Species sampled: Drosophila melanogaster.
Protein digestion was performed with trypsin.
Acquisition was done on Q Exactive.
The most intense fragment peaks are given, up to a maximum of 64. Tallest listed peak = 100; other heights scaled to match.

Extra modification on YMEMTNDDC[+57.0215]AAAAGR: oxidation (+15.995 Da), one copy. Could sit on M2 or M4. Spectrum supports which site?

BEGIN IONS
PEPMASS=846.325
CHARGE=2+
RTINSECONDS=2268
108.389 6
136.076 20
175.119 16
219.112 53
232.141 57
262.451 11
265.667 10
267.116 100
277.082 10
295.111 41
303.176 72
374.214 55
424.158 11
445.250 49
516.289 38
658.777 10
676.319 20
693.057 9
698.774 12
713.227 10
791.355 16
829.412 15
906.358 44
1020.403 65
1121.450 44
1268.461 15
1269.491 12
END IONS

Putting the modification on M4 matches b2 at 295.111 and b3 at 424.158; putting it on M2 does not. The site is M4, that is, YMEM[+15.9949]TNDDC[+57.0215]AAAAGR.

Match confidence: confident
Fragment ions: 267.116 is a2 | 303.176 is y3 | 1020.403 is y10 | 232.141 is y2 | 374.214 is y4 | 445.250 is y5 | 906.358 is y9 | 1121.450 is y11 | 295.111 is b2 | 516.289 is y6 | 136.076 is Imm-Y | 676.319 is y7 | 175.119 is y1 | 791.355 is y8 | 424.158 is b3